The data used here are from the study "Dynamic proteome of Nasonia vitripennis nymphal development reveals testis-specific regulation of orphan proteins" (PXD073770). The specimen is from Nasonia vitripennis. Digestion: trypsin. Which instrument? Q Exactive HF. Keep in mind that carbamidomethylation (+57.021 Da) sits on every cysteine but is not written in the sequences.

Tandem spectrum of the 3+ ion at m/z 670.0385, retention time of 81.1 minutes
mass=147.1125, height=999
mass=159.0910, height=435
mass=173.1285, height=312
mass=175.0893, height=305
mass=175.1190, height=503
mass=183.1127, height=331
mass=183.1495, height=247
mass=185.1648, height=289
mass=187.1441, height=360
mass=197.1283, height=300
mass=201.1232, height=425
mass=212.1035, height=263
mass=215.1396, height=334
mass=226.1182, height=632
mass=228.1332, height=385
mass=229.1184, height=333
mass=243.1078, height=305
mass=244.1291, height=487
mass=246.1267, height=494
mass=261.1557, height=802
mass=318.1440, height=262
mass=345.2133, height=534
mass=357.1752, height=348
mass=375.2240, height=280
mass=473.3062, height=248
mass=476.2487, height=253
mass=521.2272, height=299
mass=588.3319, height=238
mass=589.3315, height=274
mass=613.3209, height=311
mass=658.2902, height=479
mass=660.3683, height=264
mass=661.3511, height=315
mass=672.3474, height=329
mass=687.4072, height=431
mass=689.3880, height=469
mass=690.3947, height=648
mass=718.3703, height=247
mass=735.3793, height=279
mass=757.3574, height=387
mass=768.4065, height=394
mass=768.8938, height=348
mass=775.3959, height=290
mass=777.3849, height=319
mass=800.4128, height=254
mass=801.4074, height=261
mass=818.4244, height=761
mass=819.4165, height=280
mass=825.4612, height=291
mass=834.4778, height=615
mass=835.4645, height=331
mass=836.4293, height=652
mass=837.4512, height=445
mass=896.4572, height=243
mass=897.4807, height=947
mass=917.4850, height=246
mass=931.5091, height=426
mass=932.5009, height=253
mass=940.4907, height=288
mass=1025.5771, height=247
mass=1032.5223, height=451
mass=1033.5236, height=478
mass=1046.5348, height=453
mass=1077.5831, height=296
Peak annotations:
| m/z | ion |
|---|---|
| 147.11 | y(1) +K |
| 261.16 | y(2) +N |
| 473.31 | y(4) +LV |
| 588.33 | y(5) +D |
| 687.41 | y(6) +V |
| 834.48 | y(7) +F |
| 1077.58 | y(9) +DK |
| 940.49 | y(16) 2+ |
| 818.42 | b(7) |
| 931.51 | b(8) +L |
| 1046.53 | b(9) +D |
| 661.35 | b(11) 2+ +KF |
| 768.41 | b(13) 2+ +VD |
| 244.13 | y(2)-NH3 |
| 660.37 | y(11)-H2O 2+ |
| 800.41 | b(7)-H2O |
| 801.41 | b(7)-NH3 |
Hits:
  KPNMTVFLDKFVDLVNK 99%
PTMs: none
Molecular formula: C93H150N22O25S
Calculated mass: 2007.0863 Da
Mass error: +3.7 ppm
Intensity explained: 30%
Bonds covered: 10 of 16
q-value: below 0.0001
Measured neutral mass: 2007.094 Da